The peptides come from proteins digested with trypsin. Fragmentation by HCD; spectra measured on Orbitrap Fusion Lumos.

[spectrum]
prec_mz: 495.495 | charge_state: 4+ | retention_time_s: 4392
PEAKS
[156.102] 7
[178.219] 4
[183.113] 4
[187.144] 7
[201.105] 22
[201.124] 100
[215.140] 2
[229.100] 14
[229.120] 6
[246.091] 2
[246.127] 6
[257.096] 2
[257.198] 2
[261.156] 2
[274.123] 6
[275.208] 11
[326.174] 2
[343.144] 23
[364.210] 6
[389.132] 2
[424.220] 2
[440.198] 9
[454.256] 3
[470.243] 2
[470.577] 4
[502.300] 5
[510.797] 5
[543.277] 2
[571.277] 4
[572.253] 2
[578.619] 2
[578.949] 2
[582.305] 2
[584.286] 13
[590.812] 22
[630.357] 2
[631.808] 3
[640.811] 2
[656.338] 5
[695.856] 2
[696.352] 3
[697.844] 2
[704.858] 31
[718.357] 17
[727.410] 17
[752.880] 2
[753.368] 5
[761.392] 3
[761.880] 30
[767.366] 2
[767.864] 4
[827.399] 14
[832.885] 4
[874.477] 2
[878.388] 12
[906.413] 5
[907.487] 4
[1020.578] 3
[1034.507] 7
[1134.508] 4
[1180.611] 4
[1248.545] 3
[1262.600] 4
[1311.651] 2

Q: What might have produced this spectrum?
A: DIPMNPMC[Carbamidomethyl]IYRSPEKK, very strong

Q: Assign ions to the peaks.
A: 275.21 [y2]; 907.49 [y7]; 454.26 [y7^2+]; 1020.58 [y8]; 510.80 [y8^2+]; 1180.61 [y9]; 590.81 [y9^2+]; 1311.65 [y10]; 656.34 [y10^2+]; 704.86 [y11^2+]; 470.24 [y11^3+]; 761.88 [y12^2+]; 827.40 [y13^2+]; 584.29 [y14^3+]; 229.12 [b2]; 326.17 [b3]; 257.20 [y2-18]; 727.41 [y6-17]; 364.21 [y6-17^2+]; 582.31 [y9-17^2+]; 695.86 [y11-18^2+]; 696.35 [y11-17^2+]; 752.88 [y12-18^2+]; 753.37 [y12-17^2+]; 201.12 [a2]; 201.11 [int(PM-28)]; 229.10 [int(PM)]; 246.09 [int(MN)]; 246.13 [int(C[Carbamidomethyl]I-28)]; 274.12 [int(C[Carbamidomethyl]I)]; 343.14 [int(PMN)]; 389.13 [int(PMC[Carbamidomethyl])]; 440.20 [int(PMNP)]; 470.58 [y11^3+ isotope]